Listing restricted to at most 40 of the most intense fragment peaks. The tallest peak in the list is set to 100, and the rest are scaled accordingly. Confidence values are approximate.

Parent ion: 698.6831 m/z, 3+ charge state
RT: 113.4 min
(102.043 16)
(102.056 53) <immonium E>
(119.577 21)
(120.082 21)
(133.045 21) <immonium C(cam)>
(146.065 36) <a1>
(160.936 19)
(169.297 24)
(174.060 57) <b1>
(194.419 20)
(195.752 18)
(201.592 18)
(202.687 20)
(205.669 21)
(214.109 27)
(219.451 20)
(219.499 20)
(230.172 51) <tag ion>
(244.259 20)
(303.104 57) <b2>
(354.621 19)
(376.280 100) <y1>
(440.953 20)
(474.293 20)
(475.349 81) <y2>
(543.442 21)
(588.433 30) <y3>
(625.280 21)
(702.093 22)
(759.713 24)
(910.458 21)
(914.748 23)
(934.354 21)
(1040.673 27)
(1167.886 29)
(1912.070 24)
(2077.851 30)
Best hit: (+42.01)-MEMEQVNALC(+57.02)EELVK(+229.16)
Conf.: fairly high, 90%
Mods: acetylation on the N-terminus, carbamidomethylation on C10 and a TMT 6/10/11-plex tag on K15 | Elemental formula: C85[13C]4H149N20[15N]O30S3 | Mass error: +10.9 ppm | Matched intensity: 44% | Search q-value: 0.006 | Neutral mass: 2093.027 Da

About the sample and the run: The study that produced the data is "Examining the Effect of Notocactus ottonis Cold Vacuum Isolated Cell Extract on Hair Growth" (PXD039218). Sample details: organism: Mus musculus; material: skin; treatment: vehicle (propylene glycol, ethanol, water); time: 1 week; fraction: 4. Digestion enzyme: trypsin. Mass spectrometer Q Exactive, fragmentation HCD.